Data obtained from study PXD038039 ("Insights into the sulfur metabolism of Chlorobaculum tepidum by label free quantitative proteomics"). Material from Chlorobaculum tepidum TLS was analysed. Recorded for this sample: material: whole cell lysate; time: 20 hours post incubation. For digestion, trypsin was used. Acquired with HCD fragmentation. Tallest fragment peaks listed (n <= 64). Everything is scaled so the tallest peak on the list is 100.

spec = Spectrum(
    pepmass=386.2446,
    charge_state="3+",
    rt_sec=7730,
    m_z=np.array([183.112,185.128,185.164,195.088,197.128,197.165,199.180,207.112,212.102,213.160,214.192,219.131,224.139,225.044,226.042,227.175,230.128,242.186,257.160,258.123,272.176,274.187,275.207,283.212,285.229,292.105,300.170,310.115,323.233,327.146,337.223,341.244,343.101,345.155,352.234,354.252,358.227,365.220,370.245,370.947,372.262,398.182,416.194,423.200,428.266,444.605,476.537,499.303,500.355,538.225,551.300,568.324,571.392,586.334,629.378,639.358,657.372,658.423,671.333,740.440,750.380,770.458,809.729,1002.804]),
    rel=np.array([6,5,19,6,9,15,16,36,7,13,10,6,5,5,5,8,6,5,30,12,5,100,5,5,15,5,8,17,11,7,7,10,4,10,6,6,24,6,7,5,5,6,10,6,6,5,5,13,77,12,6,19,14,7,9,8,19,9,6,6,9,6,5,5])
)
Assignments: y2 (274.187); y4 (500.355); y5 (571.392); y6 (658.423); b2 (242.186); b3 (428.266); b4 (499.303); b5 (586.334); b6 (657.372); b7 (770.458); y2-NH3 (257.160); y3-NH3 (370.245); b5-H2O (568.324); b6-H2O (639.358); a2 (214.192); a6 (629.378); int. AL (185.128); int. IV-CO (185.164); int. LI-CO (199.180); int. IV (213.160); int. LI (227.175); int. WA-CO (230.128); int. WA (258.123); int. IW-CO (272.176); int. IW (300.170); int. WAS-H2O (327.146); int. WAS (345.155); int. WASA (416.194)
Candidate: KIWASALIVR (99%)
PTMs: none
Calculated mass: 1155.7128 Da
Matched intensity: 60%
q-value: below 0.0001
From protein: Carbamoyl phosphate synthase small chain (carA, Q8KGA2)
Residues: 75-84
Taxon: Chlorobaculum tepidum